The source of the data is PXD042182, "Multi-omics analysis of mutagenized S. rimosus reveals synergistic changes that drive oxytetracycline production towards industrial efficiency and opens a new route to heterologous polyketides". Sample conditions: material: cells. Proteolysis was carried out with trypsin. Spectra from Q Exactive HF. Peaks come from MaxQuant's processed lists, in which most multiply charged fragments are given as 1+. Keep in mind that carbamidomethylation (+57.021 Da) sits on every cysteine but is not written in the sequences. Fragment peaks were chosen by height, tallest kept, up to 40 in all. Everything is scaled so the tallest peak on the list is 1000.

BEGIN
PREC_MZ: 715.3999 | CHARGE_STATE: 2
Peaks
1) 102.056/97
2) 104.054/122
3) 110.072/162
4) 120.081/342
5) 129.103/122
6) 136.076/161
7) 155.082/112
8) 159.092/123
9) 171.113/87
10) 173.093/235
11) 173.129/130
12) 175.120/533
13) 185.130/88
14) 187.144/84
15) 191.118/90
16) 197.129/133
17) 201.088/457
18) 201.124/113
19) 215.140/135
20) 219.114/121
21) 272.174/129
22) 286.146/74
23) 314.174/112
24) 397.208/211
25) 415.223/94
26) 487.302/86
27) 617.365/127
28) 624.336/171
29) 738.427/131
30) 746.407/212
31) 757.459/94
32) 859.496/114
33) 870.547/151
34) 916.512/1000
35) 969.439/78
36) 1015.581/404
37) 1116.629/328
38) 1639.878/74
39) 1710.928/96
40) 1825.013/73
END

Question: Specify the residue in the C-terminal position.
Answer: Arginine [R].

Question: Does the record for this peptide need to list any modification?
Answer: No modification to report.

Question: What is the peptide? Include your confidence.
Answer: AELTVGLETLLDR (99%)

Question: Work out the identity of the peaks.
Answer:
imm(E): 102.06
int GL: 171.11
a2: 173.09
int TV-28: 173.13
y1: 175.12
int LT-28: 187.14
int LT-18: 197.13
b2: 201.09
int TV: 201.12
int LT: 215.14
b3: 314.17
b4-18: 397.21
b4: 415.22
y5: 617.37
y6: 746.41
y7: 859.50
y8: 916.51
y9: 1015.58
y10: 1116.63

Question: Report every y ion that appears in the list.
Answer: y1, y5, y6, y7, y8, y9 and y10.

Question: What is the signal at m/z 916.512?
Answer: The ion observed at m/z 916.512 is y8. It represents the last 8 residues (GLETLLDR), charge 1+.

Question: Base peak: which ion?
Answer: m/z 916.512 is identified as y8, representing the last 8 residues (GLETLLDR), charge 1+.